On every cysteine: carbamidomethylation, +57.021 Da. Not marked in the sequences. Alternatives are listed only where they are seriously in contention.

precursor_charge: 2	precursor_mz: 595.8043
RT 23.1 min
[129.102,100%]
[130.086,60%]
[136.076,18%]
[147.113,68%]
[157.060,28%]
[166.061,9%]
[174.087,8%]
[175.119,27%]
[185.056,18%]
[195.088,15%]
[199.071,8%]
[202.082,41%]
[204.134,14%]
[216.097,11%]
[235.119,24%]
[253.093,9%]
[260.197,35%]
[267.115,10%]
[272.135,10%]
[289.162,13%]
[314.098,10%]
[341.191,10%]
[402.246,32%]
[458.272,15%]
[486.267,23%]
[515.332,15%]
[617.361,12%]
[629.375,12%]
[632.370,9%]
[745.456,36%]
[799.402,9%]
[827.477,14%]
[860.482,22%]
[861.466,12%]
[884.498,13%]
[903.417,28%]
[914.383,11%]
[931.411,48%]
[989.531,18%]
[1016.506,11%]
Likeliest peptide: SNEDLRSELK - confident, 99%
Molecular formula: C48H83N15O20 | Precursor error: +0.1 ppm | Share of listed intensity explained: 60% | Bond coverage: 6 of 9 | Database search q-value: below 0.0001 | From protein: Membrane protein (PMI3699, B4EXP9) | Protein positions: 6-15 | Taxon: Proteus mirabilis | Precursor neutral mass: 1189.594 Da | Order taken from the database: S1-N2, R6-E8
Matched peaks:
129.102,y1-H2O
147.113,y1
130.086,y1-NH3
931.411,b8
202.082,b2
745.456,y6
260.197,y2
903.417,a8
486.267,internal LRSE
860.482,y7
185.056,b2-NH3
989.531,y8
914.383,b8-NH3
314.098,b3-NH3
632.370,y5
174.087,a2

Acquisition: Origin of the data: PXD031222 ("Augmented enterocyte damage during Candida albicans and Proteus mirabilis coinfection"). Species in the dataset: Candida albicans and Proteus mirabilis HI4320. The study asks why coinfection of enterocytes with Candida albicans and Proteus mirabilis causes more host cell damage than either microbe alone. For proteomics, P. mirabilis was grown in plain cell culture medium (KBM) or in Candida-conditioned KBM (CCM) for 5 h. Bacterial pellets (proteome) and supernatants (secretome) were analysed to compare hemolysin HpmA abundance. Recorded for this sample: strain: HI4320; medium: KBM cell culture medium; treatment: none (unconditioned medium); time: 5 h. Protease: trypsin. Acquisition was done on Q Exactive HF.